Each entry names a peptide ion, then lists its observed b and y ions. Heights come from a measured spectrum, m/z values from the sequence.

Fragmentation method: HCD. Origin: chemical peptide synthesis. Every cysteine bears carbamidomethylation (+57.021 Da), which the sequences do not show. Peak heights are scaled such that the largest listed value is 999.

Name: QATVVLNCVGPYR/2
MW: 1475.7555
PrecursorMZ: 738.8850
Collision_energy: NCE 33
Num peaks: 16
175.119 80 y1
200.103 270 b2
301.151 170 b3
338.182 60 y2
400.219 80 b4
435.235 120 y3
492.257 330 y4
499.287 40 b5
591.325 130 y5
751.356 200 y6
865.398 639 y7
978.483 999 y8
1077.551 849 y9
1176.619 300 y10
1277.667 440 y11
1348.704 60 y12

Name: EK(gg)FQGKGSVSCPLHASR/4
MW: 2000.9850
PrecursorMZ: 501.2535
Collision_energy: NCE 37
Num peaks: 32
175.119 140 y1
195.115 20 y5(3+)
235.627 300 y4(2+)
262.151 120 y2
292.169 40 y5(2+)
297.156 320 b7(3+)
324.161 10 b4(2+)
333.188 490 y3
340.696 230 y6(2+)
372.188 40 b2
420.711 110 y7(2+)
433.559 20 y12(3+)
445.230 20 b7(2+)
452.566 60 y13(3+)
464.227 170 y8(2+)
470.247 999 y4
495.253 20 y14(3+)
513.761 50 y9(2+)
519.256 30 b3
544.275 110 y15(3+)
557.277 60 y10(2+)
583.331 230 y5
585.788 180 y11(2+)
649.835 50 y12(2+)
678.346 130 y13(2+)
680.384 989 y6
742.375 20 y14(2+)
815.910 20 y15(2+)
840.414 160 y7
927.447 320 y8
1026.515 50 y9
1170.568 60 y11

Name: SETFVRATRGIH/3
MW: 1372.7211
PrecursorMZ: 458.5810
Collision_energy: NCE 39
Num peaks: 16
156.077 999 y1
217.082 310 b2
269.161 40 y2
318.130 20 b3
326.182 60 y3
327.688 10 y6(2+)
405.738 30 y7(2+)
455.272 90 y8(2+)
482.283 20 y4
524.780 20 b9(2+)
528.807 140 y9(2+)
553.291 30 b10(2+)
579.331 410 y10(2+)
583.331 30 y5
643.852 90 y11(2+)
654.368 80 y6

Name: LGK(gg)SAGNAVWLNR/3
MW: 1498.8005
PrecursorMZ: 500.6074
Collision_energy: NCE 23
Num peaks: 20
171.113 20 b2
175.119 10 y1
289.162 50 y2
294.666 120 y4(2+)
344.200 70 y5(2+)
371.696 50 b7(2+)
402.246 210 y3
407.214 240 b8(2+)
413.251 10 b3
456.749 70 b9(2+)
500.283 190 b4
549.788 20 b10(2+)
588.325 999 y4
628.341 20 b6
687.394 190 y5
693.865 40 y12(2+)
742.384 70 b7
758.431 30 y6
813.421 370 b8
912.490 130 b9

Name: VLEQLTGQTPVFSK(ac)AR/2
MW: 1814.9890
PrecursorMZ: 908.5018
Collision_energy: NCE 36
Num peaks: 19
175.119 170 y1
213.160 440 b2
246.156 60 y2
342.202 170 b3
416.262 70 y3
470.261 110 b4
503.294 160 y4
583.345 70 b5
650.362 220 y5
684.393 10 b6
749.430 60 y6
846.483 999 y7
947.531 460 y8
1075.589 160 y9
1132.611 869 y10
1233.659 979 y11
1346.743 280 y12
1474.801 60 y13
1603.844 20 y14

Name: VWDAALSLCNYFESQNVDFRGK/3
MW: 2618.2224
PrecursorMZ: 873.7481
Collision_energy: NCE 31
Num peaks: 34
147.113 120 y1
204.134 90 y2
286.155 859 b2
360.235 190 y3
401.182 909 b3
472.219 190 b4
507.304 969 y4
525.770 50 y9(2+)
543.256 230 b5
622.331 599 y5
656.340 70 b6
663.826 70 y11(2+)
721.399 190 y6
743.372 30 b7
745.357 80 y12(2+)
802.379 150 y13(2+)
835.442 380 y7
882.394 549 y14(2+)
938.936 380 y15(2+)
963.501 170 y8
982.452 999 y16(2+)
1038.994 659 y17(2+)
1050.533 629 y9
1074.513 410 y18(2+)
1110.031 310 y19(2+)
1167.545 839 y20(2+)
1179.575 509 y10
1260.584 60 y21(2+)
1326.644 539 y11
1489.707 190 y12
1603.750 190 y13
1763.781 190 y14
1876.865 40 y15
1963.897 60 y16

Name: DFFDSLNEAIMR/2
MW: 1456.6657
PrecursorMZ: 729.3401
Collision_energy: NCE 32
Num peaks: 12
175.119 150 y1
263.103 589 b2
306.159 190 y2
410.171 60 b3
419.243 200 y3
490.281 200 y4
619.323 210 y5
733.366 689 y6
846.450 270 y7
933.482 749 y8
1048.509 999 y9
1195.578 539 y10

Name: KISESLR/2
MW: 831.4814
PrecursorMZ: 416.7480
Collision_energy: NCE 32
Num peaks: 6
175.119 80 y1
242.186 30 b2
375.235 80 y3
504.278 50 y4
591.310 999 y5
704.394 549 y6

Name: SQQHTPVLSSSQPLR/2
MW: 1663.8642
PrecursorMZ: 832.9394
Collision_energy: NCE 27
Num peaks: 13
175.119 40 y1
216.098 80 b2
344.156 70 b3
385.256 50 y3
481.215 200 b4
582.263 569 b5
661.365 130 y12(2+)
725.394 90 y13(2+)
774.410 100 y7
887.495 80 y8
1083.616 999 y10
1184.663 250 y11
1321.722 60 y12

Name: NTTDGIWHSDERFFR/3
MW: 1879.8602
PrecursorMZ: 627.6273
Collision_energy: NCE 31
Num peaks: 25
175.119 100 y1
216.098 350 b2
313.182 50 y4(2+)
317.146 20 b3
322.187 20 y2
377.703 809 y5(2+)
432.173 10 b4
435.217 20 y6(2+)
469.256 40 y3
478.733 130 y7(2+)
489.194 10 b5
547.262 320 y8(2+)
602.278 80 b6
625.357 30 y4
640.302 719 y9(2+)
696.844 110 y10(2+)
725.355 929 y11(2+)
754.399 120 y5
782.868 679 y12(2+)
788.357 20 b7
833.392 999 y13(2+)
883.916 100 y14(2+)
956.458 20 y7
1093.517 10 y8
1127.475 20 b10